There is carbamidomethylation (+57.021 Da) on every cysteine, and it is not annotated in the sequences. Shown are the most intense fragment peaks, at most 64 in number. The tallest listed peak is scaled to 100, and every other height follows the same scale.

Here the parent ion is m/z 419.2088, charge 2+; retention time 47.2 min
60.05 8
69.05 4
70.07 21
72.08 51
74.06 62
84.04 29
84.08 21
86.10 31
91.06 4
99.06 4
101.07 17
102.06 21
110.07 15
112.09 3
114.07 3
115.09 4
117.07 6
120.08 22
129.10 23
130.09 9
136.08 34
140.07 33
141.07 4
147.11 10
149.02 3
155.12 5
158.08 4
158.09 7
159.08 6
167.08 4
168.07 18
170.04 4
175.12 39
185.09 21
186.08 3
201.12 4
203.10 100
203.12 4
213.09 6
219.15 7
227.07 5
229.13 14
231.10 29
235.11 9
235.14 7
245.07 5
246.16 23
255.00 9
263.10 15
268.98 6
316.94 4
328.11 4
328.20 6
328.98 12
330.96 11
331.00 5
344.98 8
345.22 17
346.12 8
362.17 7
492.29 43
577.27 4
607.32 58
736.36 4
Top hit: TEDFVAR (very strong)
Modifications: none; Error: +0.3 ppm; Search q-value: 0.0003; Protein's organism: Glycine max; Neutral mass: 836.403 Da
Assigned peaks:
  72.08 Imm-V
  74.06 a1
  84.04 Imm-E-H2O
  102.06 Imm-E
  112.09 Imm-R-NH3
  120.08 Imm-F
  158.09 y1-NH3
  175.12 y1
  203.10 a2
  213.09 b2-H2O
  227.07 internal ED-H2O
  229.13 y2-NH3
  231.10 b2
  235.11 internal DF-CO
  245.07 internal ED
  246.16 y2
  263.10 internal DF
  328.11 b3-H2O
  328.20 y3-NH3
  345.22 y3
  346.12 b3
  362.17 internal DFV
  492.29 y4
  607.32 y5
  736.36 y6

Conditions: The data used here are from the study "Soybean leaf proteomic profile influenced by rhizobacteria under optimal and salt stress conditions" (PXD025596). organism=Glycine max. Proteins were digested with trypsin. The data come from Q Exactive HF.